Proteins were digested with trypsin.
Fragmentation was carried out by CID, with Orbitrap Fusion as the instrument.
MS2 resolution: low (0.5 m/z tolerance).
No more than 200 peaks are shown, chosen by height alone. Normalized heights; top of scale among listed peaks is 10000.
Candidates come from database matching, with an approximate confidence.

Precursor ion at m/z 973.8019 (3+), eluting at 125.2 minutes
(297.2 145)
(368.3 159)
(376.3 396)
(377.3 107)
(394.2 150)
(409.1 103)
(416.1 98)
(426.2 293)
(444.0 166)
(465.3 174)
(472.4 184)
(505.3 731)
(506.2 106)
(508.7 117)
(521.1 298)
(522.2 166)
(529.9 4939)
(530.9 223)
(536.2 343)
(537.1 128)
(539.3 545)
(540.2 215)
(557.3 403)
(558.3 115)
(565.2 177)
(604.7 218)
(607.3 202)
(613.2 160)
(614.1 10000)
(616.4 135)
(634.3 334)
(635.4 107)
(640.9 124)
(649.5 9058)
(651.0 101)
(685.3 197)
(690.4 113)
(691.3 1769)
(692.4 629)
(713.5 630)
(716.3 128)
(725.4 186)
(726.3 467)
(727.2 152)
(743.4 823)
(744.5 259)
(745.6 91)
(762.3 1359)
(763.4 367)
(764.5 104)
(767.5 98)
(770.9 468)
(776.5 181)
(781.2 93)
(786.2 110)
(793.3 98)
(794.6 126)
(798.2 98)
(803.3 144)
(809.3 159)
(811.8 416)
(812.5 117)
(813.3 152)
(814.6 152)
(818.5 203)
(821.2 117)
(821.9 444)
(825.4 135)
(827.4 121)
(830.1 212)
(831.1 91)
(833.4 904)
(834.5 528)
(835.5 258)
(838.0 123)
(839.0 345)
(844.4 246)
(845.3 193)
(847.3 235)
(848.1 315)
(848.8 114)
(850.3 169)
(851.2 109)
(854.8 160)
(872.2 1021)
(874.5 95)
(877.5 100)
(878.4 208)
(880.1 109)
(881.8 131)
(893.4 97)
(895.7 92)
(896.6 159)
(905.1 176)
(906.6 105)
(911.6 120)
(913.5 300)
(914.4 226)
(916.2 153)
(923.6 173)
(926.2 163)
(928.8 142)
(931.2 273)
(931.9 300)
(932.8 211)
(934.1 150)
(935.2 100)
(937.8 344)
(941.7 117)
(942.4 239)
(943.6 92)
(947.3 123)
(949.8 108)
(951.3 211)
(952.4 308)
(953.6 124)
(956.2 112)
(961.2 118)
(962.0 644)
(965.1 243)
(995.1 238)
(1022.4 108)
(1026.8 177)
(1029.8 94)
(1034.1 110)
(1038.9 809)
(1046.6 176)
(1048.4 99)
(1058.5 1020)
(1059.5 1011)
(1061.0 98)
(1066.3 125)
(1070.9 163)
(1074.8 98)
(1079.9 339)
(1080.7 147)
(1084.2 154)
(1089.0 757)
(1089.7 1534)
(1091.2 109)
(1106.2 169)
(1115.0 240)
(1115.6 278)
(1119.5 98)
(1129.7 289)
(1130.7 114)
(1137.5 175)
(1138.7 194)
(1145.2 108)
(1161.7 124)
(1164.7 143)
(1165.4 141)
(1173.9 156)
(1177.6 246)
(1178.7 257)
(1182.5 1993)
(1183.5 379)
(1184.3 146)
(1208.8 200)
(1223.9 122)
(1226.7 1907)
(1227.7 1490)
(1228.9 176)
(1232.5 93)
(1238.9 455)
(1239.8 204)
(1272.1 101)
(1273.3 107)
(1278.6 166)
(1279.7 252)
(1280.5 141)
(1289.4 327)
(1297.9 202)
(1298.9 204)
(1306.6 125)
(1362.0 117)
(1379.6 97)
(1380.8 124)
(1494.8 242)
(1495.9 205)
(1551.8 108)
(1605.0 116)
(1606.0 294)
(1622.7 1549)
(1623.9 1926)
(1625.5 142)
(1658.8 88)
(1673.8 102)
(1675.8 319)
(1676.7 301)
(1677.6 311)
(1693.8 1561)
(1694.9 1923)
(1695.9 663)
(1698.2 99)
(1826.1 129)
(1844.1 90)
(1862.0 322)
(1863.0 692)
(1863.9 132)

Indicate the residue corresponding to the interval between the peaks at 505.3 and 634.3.
The two peaks differ by 129.0; this matches glutamate (E), residue mass 129.0.

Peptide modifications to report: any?
Yep: a TMT 6/10/11-plex tag on K26.

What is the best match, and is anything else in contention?
DNLTLWTSDMTTDGAAPAPQAAGEEK[TMT6plex]
Estimated probability: 99%

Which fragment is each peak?
614.1: y10++
649.5: y11++
529.9: y8++
1182.5: y21++
1623.9: y15-H2O
1694.9: b16 isotope
1226.7: y10
691.3: y4
1693.8: b16
1622.7: b15
1227.7: y10 isotope
762.3: y5
872.2: y16++
1058.5: y8
833.4: y6
743.4: b6
1038.9: y19++
1089.0: y20++
505.3: y2
713.5: y13++
692.4: y4 isotope
539.3: b5-H2O
834.5: y6 isotope
770.9: y14++
726.3: b6-NH3
811.8: b15++
557.3: b5
376.3: y1
763.4: y5 isotope
634.3: y3
1862.0: b18
913.5: b8-H2O
426.2: b4-H2O
1129.7: y9
1279.7: y11-H2O
844.4: b7
1177.6: b10
1115.0: b22++
995.1: y18++
1298.9: y11 isotope
1297.9: y11
727.2: b6-NH3 isotope
558.3: b5 isotope
1130.7: y9 isotope
377.3: y1 isotope
635.4: y3 isotope
506.2: y2 isotope

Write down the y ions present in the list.
y1, y2, y3, y4, y5, y6, y8, y9, y10, y11, y13, y14, y16, y18, y19, y20 and y21.

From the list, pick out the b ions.
b5, b6, b7, b10, b15, b16, b18 and b22.

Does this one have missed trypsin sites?
Zero missed sites.